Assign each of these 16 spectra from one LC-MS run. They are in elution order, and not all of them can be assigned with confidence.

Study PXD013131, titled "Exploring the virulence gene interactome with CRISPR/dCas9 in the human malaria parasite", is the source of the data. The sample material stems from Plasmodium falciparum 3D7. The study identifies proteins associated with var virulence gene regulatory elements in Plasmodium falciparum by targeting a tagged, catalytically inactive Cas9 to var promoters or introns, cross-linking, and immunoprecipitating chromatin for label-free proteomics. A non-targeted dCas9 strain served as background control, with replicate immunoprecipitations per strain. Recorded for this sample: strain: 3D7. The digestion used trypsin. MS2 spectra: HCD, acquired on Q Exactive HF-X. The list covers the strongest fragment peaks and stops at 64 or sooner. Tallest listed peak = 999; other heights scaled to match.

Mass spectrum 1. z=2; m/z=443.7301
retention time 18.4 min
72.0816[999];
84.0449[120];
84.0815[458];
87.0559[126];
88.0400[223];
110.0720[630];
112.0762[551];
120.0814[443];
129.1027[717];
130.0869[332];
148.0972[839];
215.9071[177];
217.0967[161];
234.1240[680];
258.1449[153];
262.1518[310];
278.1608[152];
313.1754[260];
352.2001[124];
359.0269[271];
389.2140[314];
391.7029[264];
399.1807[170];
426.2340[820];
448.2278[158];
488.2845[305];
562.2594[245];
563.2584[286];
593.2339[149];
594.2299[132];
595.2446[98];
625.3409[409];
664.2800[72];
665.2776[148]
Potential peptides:
- NFHVNQK [40%]
Peak annotations:
72.0816  imm. V
84.0449  imm. Q-NH3
84.0815  imm. K-NH3
87.0559  a1
110.0720  imm. H
120.0814  imm. F
129.1027  y1-H2O
130.0869  y1-NH3
234.1240  a2
258.1449  y2-NH3
313.1754  y5^2
389.2140  y3
399.1807  b3
488.2845  y4
625.3409  y5

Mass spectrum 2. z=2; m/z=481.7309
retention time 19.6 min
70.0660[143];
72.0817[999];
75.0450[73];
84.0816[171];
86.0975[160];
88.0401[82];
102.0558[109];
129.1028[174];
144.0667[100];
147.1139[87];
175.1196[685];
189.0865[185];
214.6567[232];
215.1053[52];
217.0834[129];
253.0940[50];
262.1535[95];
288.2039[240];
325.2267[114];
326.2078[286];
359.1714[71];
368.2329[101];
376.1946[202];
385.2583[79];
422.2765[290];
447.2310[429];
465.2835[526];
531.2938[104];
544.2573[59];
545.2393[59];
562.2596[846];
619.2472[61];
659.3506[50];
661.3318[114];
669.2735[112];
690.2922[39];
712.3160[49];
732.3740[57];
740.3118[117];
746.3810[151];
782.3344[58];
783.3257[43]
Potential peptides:
- DTSQQDIR [85%]
Matched intensity: 23%; Backbone bonds with an ion: 5 of 7; Source protein: RNA-binding protein, putative (PF3D7_1330800, Q8IE18); Protein positions: 442-449
Peak annotations:
86.0975  imm. L/I
88.0401  a1
175.1196  y1
189.0865  a2
217.0834  b2
288.2039  y2
531.2938  y4
659.3506  y5
746.3810  y6

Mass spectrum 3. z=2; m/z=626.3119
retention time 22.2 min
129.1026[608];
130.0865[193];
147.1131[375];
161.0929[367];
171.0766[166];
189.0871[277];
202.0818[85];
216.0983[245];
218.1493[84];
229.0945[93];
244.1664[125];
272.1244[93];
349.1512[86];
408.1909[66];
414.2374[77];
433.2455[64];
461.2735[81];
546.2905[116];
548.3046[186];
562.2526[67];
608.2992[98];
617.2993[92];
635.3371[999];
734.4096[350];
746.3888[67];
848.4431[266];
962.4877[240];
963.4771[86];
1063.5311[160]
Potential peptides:
- TSTNNVSSNSLK [99%]
Matched intensity: 84%; Backbone bonds with an ion: 8 of 11; Source protein: Polyadenylate-binding protein-interacting protein 1, putative (PF3D7_1107300, Q8IIS9); Protein positions: 1728-1739
Peak annotations:
129.1026  y1-H2O
130.0865  y1-NH3
147.1131  y1
161.0929  a2
171.0766  b2-H2O
189.0871  b2
202.0818  internal SN
216.0983  internal TN
229.0945  internal NN
272.1244  b3-H2O
461.2735  y4
548.3046  y5
617.2993  b6
635.3371  y6
734.4096  y7
848.4431  y8
962.4877  y9
1063.5311  y10

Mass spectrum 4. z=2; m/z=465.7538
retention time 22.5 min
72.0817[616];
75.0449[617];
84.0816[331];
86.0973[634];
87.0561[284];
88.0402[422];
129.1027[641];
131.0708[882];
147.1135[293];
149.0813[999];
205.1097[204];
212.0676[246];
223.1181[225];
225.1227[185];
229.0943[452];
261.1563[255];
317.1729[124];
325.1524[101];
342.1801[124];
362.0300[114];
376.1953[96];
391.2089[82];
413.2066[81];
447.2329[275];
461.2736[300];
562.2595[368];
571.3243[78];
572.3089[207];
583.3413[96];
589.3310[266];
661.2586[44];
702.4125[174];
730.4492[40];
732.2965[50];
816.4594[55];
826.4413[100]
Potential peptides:
- NNIQSLNK [95%]
Matched intensity: 44%; Backbone bonds with an ion: 6 of 7; Source protein: Uncharacterized protein (PF3D7_0813400, C0H4U5); Protein positions: 43-50
Peak annotations:
84.0816  imm. K-NH3
86.0973  imm. L/I
87.0561  a1
129.1027  y1-H2O
147.1135  y1
212.0676  b2-NH3
229.0943  b2
261.1563  y2
325.1524  b3-NH3
342.1801  b3
461.2736  y4
571.3243  y5-H2O
572.3089  y5-NH3
589.3310  y5
702.4125  y6
816.4594  y7

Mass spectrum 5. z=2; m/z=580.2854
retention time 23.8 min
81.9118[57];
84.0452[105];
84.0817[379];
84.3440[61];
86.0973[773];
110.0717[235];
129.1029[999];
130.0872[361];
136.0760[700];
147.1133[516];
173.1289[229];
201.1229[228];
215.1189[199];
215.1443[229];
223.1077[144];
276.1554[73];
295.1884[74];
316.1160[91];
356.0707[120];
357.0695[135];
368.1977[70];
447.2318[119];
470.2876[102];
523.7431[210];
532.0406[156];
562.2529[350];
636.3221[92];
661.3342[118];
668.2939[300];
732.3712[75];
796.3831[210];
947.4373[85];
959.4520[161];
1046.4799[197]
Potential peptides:
- LSYKDNYEK [98%]
Matched intensity: 68%; Backbone bonds with an ion: 6 of 8; Source protein: RNA-binding protein, putative (PF3D7_1110400, Q8IIQ7); Protein positions: 1349-1357
Peak annotations:
84.0452  imm. E-H2O
84.0817  imm. K-NH3
86.0973  imm. L/I
129.1029  y1-H2O
130.0872  y1-NH3
136.0760  imm. Y
147.1133  y1
173.1289  a2
201.1229  b2
276.1554  y2
523.7431  y8^2
668.2939  y5
796.3831  y6
959.4520  y7
1046.4799  y8

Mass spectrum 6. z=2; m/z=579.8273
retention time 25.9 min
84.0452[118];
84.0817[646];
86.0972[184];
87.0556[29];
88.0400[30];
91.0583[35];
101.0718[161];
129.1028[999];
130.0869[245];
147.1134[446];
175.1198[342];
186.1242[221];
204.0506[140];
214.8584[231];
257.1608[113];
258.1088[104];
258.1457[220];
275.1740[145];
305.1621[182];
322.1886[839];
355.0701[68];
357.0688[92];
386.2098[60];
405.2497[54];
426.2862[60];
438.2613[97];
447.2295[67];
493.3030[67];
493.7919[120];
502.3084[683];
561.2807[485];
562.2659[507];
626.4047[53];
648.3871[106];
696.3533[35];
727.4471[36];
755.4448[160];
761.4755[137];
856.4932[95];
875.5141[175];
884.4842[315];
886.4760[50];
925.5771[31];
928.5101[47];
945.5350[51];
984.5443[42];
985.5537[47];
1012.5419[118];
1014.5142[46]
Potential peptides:
- RGIVISEEQK [95%]
Matched intensity: 47%; Backbone bonds with an ion: 6 of 9; Source protein: Elongation factor 2 (PF3D7_1451100, Q8IKW5); Protein positions: 741-750
Peak annotations:
84.0452  imm. E-H2O
84.0817  imm. K-NH3
86.0972  imm. L/I
101.0718  imm. Q
129.1028  y1-H2O
130.0869  y1-NH3
147.1134  y1
257.1608  y2-H2O
258.1457  y2-NH3
275.1740  y2
386.2098  y3-H2O
426.2862  b4
626.4047  b6
727.4471  a7
755.4448  b7
856.4932  a8
884.4842  b8
928.5101  y8-NH3
945.5350  y8
984.5443  y9-H2O
985.5537  y9-H2O M+1
1012.5419  b9

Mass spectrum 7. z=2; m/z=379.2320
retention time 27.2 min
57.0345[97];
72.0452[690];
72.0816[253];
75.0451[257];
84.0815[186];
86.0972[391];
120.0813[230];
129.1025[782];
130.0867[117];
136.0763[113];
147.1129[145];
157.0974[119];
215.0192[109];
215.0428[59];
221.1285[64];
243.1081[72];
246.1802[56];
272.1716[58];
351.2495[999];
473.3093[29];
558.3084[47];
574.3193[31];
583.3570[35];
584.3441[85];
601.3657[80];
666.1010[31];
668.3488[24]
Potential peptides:
- GVQNIVK [80%]
Peak annotations:
72.0816  imm. V
84.0815  imm. K-NH3
86.0972  imm. L/I
129.1025  a2
130.0867  y1-NH3
147.1129  y1
157.0974  b2
246.1802  y2
473.3093  y4
584.3441  y5-NH3
601.3657  y5

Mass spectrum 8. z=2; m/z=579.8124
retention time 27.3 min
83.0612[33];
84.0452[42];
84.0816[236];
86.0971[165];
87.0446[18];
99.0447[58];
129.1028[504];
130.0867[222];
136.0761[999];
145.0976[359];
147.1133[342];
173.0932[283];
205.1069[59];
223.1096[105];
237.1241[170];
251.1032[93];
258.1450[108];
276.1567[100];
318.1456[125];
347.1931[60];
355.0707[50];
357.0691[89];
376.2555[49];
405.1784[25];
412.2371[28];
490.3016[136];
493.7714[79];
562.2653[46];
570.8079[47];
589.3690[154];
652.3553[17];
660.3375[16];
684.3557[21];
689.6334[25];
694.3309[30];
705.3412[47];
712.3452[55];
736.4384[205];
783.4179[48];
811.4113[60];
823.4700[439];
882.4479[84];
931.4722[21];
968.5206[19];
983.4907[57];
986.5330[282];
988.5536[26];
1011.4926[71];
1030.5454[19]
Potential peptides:
- ATYSFVNTKK [99%]
Matched intensity: 75%; Backbone bonds with an ion: 7 of 9; Source protein: Merozoite surface protein 9 (MSP9, Q8I5D2); Protein positions: 187-196
Peak annotations:
84.0816  imm. K-NH3
129.1028  y1-H2O
130.0867  y1-NH3
136.0761  imm. Y
145.0976  a2
147.1133  y1
173.0932  b2
223.1096  internal YS-CO
251.1032  internal YS
318.1456  b3-H2O
376.2555  y3
405.1784  b4-H2O
412.2371  y7^2
490.3016  y4
493.7714  y8^2
570.8079  precursor-H2O^2
589.3690  y5
736.4384  y6
823.4700  y7
968.5206  y8-H2O
986.5330  y8

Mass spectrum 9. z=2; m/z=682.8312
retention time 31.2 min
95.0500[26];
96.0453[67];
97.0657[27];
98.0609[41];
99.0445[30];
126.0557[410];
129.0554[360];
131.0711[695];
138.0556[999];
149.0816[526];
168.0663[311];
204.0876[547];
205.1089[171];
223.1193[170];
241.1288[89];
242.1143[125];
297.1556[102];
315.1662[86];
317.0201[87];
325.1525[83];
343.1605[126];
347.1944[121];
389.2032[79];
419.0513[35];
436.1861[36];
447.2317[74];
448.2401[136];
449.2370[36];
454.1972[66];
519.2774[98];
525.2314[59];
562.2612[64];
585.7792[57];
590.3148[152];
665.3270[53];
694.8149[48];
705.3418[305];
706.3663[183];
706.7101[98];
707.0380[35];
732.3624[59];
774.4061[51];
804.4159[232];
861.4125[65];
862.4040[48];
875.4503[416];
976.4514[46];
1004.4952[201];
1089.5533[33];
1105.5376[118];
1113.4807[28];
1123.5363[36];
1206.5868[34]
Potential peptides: unassigned

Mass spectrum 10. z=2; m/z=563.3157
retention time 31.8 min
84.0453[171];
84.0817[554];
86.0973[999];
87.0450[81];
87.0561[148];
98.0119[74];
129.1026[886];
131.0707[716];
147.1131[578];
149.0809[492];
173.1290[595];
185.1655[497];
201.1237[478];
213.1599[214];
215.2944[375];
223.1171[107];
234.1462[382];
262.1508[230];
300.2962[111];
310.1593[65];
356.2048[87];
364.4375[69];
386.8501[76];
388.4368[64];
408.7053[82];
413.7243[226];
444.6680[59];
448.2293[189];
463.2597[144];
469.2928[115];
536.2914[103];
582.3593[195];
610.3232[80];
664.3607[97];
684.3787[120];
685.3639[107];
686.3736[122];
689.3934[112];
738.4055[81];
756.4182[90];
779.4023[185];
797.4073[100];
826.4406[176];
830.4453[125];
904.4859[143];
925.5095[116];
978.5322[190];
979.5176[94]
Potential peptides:
- SIVHDNLISK [85%]
Matched intensity: 50%; Backbone bonds with an ion: 5 of 9; Source protein: Periodic tryptophan protein 1, putative (PF3D7_1237600, A0A144A0C0); Protein positions: 122-131
Peak annotations:
84.0817  imm. K-NH3
86.0973  imm. L/I
87.0561  imm. N
129.1026  y1-H2O
147.1131  y1
173.1290  a2
201.1237  b2
234.1462  y2
413.7243  y7^2
463.2597  y8^2
779.4023  b7
826.4406  y7
925.5095  y8
979.5176  b9

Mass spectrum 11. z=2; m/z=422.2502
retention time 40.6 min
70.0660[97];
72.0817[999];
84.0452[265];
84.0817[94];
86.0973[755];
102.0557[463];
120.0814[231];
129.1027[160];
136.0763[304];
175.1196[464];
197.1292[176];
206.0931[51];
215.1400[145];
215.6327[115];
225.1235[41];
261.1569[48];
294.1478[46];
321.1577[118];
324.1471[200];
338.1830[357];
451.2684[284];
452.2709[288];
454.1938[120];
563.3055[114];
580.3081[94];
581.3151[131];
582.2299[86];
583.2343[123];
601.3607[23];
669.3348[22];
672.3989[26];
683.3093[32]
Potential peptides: no reliable match

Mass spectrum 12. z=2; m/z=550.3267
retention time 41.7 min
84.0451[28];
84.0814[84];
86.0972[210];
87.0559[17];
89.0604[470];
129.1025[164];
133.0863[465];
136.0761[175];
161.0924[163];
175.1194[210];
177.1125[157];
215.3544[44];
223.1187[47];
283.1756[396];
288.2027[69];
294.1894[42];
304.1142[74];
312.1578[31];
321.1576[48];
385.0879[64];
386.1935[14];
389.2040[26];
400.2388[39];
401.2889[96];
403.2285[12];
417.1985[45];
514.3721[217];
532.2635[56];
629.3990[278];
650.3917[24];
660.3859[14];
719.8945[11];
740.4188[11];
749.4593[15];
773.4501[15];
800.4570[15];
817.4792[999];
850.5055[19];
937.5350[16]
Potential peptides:
- KDVELNIIR [40%]
Peak annotations:
84.0451  imm. E-H2O
84.0814  imm. K-NH3
86.0972  imm. L/I
87.0559  imm. N
175.1194  y1
288.2027  y2
401.2889  y3
740.4188  y6-NH3

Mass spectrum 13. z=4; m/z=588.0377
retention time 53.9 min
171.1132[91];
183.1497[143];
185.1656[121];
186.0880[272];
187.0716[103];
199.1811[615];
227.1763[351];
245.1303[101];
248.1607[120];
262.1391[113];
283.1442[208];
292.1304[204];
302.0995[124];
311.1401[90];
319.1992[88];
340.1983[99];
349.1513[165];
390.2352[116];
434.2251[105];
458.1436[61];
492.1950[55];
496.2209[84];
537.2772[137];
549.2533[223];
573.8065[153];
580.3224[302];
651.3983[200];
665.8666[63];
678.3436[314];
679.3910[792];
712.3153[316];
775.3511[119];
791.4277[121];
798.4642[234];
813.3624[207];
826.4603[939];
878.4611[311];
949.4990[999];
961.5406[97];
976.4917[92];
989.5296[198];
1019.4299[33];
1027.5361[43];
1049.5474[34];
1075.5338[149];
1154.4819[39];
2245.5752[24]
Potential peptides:
- FPLGMNDEDEEGKEALAIKDK [85%]
Matched intensity: 7%; Backbone bonds with an ion: 5 of 20
Peak annotations:
245.1303  b2
262.1391  y2
340.1983  b3-H2O
390.2352  y3
665.8666  y12^2
775.3511  b7
1019.4299  b9

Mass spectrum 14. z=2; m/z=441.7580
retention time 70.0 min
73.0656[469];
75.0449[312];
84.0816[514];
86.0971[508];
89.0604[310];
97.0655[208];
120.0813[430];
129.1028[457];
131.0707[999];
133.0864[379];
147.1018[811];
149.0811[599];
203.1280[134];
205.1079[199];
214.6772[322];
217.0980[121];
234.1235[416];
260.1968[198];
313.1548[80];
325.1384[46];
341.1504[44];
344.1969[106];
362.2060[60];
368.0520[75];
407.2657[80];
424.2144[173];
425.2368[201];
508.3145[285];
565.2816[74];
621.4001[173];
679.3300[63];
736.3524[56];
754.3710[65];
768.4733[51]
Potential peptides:
- NFLTFLK [90%]
Matched intensity: 36%; Backbone bonds with an ion: 5 of 6; Source protein: Uncharacterized protein (PF3D7_1004500, Q8IJZ2); Protein positions: 82-88
Peak annotations:
84.0816  imm. K-NH3
86.0971  imm. L/I
120.0813  imm. F
129.1028  y1-H2O
234.1235  a2
260.1968  y2
344.1969  internal FLT-H2O
362.2060  internal FLT
407.2657  y3
508.3145  y4
621.4001  y5
768.4733  y6

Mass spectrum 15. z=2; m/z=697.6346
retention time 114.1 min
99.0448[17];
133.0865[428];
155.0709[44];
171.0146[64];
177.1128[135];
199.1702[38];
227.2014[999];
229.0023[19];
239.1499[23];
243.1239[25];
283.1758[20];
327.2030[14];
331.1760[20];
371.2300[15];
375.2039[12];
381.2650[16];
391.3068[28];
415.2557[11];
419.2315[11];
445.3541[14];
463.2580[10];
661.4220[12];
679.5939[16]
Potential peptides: none found

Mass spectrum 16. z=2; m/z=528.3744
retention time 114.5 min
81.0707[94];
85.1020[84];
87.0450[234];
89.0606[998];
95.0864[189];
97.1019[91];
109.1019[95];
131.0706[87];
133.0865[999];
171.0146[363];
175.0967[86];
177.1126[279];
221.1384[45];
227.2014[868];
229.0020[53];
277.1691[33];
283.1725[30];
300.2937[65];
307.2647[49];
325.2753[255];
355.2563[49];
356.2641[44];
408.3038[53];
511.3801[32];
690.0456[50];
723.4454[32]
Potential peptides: unknown